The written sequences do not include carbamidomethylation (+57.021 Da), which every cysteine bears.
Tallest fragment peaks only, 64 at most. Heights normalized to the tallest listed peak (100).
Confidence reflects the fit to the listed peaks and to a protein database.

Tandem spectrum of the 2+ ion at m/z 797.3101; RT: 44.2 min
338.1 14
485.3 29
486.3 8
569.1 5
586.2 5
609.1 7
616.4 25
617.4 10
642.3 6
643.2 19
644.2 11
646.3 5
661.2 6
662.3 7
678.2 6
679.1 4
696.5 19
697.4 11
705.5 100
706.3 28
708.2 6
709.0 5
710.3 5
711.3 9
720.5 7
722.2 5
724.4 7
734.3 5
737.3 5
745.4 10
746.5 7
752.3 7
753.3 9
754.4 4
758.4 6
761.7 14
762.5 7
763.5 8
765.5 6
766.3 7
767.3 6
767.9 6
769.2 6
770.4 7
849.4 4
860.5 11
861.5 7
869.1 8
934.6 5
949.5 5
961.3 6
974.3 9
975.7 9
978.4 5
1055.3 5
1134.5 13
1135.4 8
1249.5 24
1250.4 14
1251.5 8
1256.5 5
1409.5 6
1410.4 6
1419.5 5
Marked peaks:
y2: 338.1
y3: 485.3
y4: 616.4
y5: 745.4
y6: 860.5
y7: 974.3
y8: 1134.5
y9: 1249.5
y10: 1409.5
y10 2+: 705.5
y11 2+: 761.7
b6: 734.3
b7: 849.4
b8: 978.4
b10: 1256.5
b11: 1419.5
y10-H2O 2+: 696.5
b8-NH3: 961.3
y3 isotope: 486.3
y4 isotope: 617.4
y6 isotope: 861.5
y8 isotope: 1135.4
y9 isotope: 1250.4
y10 isotope: 1410.4
Top hit: ALCDCNDEMFYR (0.99)
Mods: only the fixed ones; Elemental formula: C65H96N18O23S3; Calculated monoisotopic mass: 1592.6058 Da; Bond coverage: 11 of 11; Protein match: Elongation of fatty acids protein (TCDM_05391, V5BIX9); Protein positions: 96-107; Protein's organism: Trypanosoma cruzi; Precursor neutral mass: 1592.606 Da

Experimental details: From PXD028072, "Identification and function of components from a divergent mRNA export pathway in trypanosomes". Source organism: Trypanosoma cruzi Dm28c. Conditions of this sample: strain: Dm28c; genotype: wild type. Protease used: trypsin. These spectra were measured on LTQ Orbitrap XL ETD. Low-resolution MS/MS; allow 0.5 m/z on fragment masses.